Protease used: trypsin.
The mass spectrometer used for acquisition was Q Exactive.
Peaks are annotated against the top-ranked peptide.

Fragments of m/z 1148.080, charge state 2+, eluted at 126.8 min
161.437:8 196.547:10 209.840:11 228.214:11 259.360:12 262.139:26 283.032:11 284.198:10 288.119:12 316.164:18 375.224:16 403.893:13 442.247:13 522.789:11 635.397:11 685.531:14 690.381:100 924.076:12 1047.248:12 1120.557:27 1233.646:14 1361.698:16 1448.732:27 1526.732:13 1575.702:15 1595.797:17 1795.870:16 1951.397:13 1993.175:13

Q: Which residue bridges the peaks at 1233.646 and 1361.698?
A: Observed 128.052, residue mass 128.059, matched to glutamine (Q).

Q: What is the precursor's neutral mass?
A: It is 2294.145 Da, since (m/z − 1.00728) × 2 gives that value.

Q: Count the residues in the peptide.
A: Residue count: 21.

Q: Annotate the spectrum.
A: {"y2 +DK": 262.139, "y3 +I": 375.224, "y6 +PFA": 690.381, "y10": 1120.557, "y11 +L": 1233.646, "y12 +Q": 1361.698, "y13 +S": 1448.732, "y14 +F": 1595.797, "y16 +AE": 1795.870, "b3 +LLG": 284.198, "int. SEA": 288.119, "int. PFA": 316.164}

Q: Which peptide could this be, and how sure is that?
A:
1. LLGSEAEFSQLSNTQPFAIDK (confidence 0.99)